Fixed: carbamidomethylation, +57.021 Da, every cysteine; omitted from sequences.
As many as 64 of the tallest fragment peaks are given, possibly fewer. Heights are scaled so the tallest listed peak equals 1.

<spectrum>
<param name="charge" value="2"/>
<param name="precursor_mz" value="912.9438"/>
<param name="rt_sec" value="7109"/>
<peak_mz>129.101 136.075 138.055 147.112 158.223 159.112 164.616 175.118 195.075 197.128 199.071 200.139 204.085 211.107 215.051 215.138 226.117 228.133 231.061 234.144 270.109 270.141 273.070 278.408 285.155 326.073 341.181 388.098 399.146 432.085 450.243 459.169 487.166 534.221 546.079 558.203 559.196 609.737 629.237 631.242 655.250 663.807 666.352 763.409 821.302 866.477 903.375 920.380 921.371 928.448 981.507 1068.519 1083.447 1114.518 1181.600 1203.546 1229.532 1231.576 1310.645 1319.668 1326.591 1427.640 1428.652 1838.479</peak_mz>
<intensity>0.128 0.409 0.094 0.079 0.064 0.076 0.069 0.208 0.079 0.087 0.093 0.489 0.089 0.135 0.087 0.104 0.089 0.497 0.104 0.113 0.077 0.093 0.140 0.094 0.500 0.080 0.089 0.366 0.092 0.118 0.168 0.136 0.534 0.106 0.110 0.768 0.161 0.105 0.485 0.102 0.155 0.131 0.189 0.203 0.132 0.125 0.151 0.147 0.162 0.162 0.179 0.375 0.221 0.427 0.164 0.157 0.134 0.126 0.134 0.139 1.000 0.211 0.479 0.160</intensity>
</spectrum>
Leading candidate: NLGLTPDGESYLDQFR - 0.99
Modified residues: none; Monoisotopic mass: 1823.8690 Da; Explained intensity: 35%; Backbone bonds with an ion: 9 of 15; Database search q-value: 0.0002; Order not shown by the fragments: N1-L2, G8-E9, S10-D13, Q14-F15
Fragment ions: 136.075 immonium Y; 175.118 y1; 200.139 a2; 211.107 b2-NH3; 228.133 b2; 270.109 int. PDG; 285.155 b3; 399.146 int. PDGE; 450.243 y3; 928.448 y7; 1114.518 y9; 1229.532 y10; 1326.591 y11; 1427.640 y12

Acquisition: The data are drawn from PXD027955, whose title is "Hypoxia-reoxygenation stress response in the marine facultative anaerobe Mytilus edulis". The sample material stems from Mytilus edulis. Sample conditions: material: digestive gland mitochondria; extract: phosphoprotein enrichment; treatment: normoxic control. Protease used: trypsin. Note that the instrument was Q Exactive.